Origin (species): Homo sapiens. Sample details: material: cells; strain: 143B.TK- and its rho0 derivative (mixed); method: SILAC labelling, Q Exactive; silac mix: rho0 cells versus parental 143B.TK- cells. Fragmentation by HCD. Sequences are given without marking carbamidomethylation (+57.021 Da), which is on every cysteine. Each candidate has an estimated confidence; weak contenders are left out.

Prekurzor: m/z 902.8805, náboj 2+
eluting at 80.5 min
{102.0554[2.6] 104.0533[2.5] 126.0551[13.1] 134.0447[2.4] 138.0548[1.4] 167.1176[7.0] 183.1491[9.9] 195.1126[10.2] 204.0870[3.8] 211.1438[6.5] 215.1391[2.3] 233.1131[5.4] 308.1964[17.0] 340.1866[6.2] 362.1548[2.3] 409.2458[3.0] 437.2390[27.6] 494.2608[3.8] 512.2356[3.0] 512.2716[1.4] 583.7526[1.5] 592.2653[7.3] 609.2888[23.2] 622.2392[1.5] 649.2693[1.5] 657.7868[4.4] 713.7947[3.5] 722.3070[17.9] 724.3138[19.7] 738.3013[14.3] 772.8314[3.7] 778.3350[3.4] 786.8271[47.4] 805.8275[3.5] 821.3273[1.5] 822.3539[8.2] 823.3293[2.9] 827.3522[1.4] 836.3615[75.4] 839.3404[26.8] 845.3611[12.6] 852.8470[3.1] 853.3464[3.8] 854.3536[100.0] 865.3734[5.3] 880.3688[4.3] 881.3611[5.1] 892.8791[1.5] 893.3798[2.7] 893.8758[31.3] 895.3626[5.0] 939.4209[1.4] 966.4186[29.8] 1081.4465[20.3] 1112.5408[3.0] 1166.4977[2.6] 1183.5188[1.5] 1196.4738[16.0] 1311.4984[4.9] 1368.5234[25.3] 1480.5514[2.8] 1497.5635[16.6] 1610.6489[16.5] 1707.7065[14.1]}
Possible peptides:
  PPLEGDDDTSRMEEVD, 0.99
Modifications: none; Calculated mass: 1803.7469 Da; Mass error: -0.2 ppm; Explained intensity: 87%; Cleavages seen: 15 of 15; From protein: Heat shock protein HSP 90-alpha (HSP90AA1, P07900); Location: 717-732; Organism: Homo sapiens; Measured neutral mass: 1803.746 Da; Order not shown by the fragments: none
Peak labels:
{102.0554[2.6] [Imm-E] 104.0533[2.5] [Imm-M] 126.0551[13.1] [?] 134.0447[2.4] [y1] 138.0548[1.4] [?] 167.1176[7.0] [a2] 183.1491[9.9] [internal PL-CO] 195.1126[10.2] [b2] 204.0870[3.8] [?] 211.1438[6.5] [internal PL] 215.1391[2.3] [?] 233.1131[5.4] [y2] 308.1964[17.0] [b3] 340.1866[6.2] [internal PLE] 362.1548[2.3] [y3] 409.2458[3.0] [a4] 437.2390[27.6] [b4] 494.2608[3.8] [b5] 512.2356[3.0] [internal PLEGD] 512.2716[1.4] [?] 583.7526[1.5] [b11-NH3²⁺] 592.2653[7.3] [b11²⁺] 609.2888[23.2] [b6] 622.2392[1.5] [y5] 649.2693[1.5] [b12-NH3²⁺] 657.7868[4.4] [b12²⁺] 713.7947[3.5] [b13-NH3²⁺] 722.3070[17.9] [b13²⁺] 724.3138[19.7] [b7] 738.3013[14.3] [?] 772.8314[3.7] [?] 778.3350[3.4] [y6] 786.8271[47.4] [b14²⁺] 805.8275[3.5] [y14²⁺] 821.3273[1.5] [b8-H2O] 822.3539[8.2] [?] 823.3293[2.9] [?] 827.3522[1.4] [b15-H2O²⁺] 836.3615[75.4] [b15²⁺] 839.3404[26.8] [b8] 845.3611[12.6] [?] 852.8470[3.1] [?] 853.3464[3.8] [?] 854.3536[100.0] [y15²⁺] 865.3734[5.3] [y7] 880.3688[4.3] [?] 881.3611[5.1] [?] 892.8791[1.5] [?] 893.3798[2.7] [?] 893.8758[31.3] [p-H2O²⁺] 895.3626[5.0] [?] 939.4209[1.4] [?] 966.4186[29.8] [y8] 1081.4465[20.3] [y9] 1112.5408[3.0] [?] 1166.4977[2.6] [b11-NH3] 1183.5188[1.5] [b11] 1196.4738[16.0] [y10] 1311.4984[4.9] [y11] 1368.5234[25.3] [y12] 1480.5514[2.8] [?] 1497.5635[16.6] [y13] 1610.6489[16.5] [y14] 1707.7065[14.1] [y15]}